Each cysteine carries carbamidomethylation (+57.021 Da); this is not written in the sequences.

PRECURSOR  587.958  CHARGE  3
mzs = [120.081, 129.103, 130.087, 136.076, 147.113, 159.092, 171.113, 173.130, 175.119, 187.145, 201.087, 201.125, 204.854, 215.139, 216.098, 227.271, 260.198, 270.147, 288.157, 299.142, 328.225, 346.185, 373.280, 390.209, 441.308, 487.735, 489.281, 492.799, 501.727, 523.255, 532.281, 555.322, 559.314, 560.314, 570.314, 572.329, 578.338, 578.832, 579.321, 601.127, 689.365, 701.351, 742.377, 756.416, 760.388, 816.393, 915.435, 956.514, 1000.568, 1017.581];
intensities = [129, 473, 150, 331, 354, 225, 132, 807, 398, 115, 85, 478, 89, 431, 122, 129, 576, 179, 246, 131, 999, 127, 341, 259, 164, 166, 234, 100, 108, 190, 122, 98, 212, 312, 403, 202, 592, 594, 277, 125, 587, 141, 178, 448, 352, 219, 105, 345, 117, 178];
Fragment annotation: 175.119 (y1 +R), 390.209 (y4 +GAS), 489.281 (y5 +V), 560.314 (y6 +A), 689.365 (y7 +E), 760.388 (y8 +A), 701.351 (b6), 816.393 (b7 +D), 501.727 (b8^2 +W), 742.377 (y8-H2O), 216.098 (internal GAS), 159.092 (W immonium)
Match: TREEGKDWAEAVGASR
Posterior probability: 99%
PTMs: none | Share of listed intensity explained: 23% | Protein match: Protein PRRC2B (PRRC2B, Q5JSZ5) | Organism: Homo sapiens | Order not fixed by the main ion series: T1-K6, G13-S15

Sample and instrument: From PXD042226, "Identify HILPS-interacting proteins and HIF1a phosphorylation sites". The sample was obtained from Homo sapiens. Conditions of this sample: material: RNA pull-down eluate; treatment: bait: biotinylated sense HILPS RNA. The enzyme used for digestion was trypsin. The spectra come from Q Exactive, and fragmentation was by HCD.